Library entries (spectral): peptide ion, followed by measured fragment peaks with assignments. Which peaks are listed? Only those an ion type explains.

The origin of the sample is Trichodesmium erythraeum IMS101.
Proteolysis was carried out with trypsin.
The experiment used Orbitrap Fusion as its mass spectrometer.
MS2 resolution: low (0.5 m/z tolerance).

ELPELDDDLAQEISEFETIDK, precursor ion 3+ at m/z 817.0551
m=147.1 i=145 y1
m=215.1 i=517 a2
m=243.1 i=179 b2
m=262.2 i=333 y2
m=312.1 i=144 a3
m=340.2 i=266 b3
m=375.2 i=232 y3
m=451.2 i=128 b4-H2O
m=459.2 i=291 y4-NH3
m=476.2 i=551 y4
m=477.3 i=191 y4 iso1
m=564.2 i=189 b5-H2O
m=588.2 i=158 y5-NH3
m=605.3 i=310 y5
m=685.2 i=865 b12++
m=752.3 i=589 y6
m=753.4 i=339 y6 iso1
m=881.4 i=278 y7
m=909.3 i=129 b8-H2O
m=927.3 i=204 b8
m=968.4 i=1000 y8
m=1040.4 i=236 b9
m=1081.4 i=499 y9
m=1082.5 i=391 y9 iso1
m=1210.6 i=275 y10
Match confidence: firm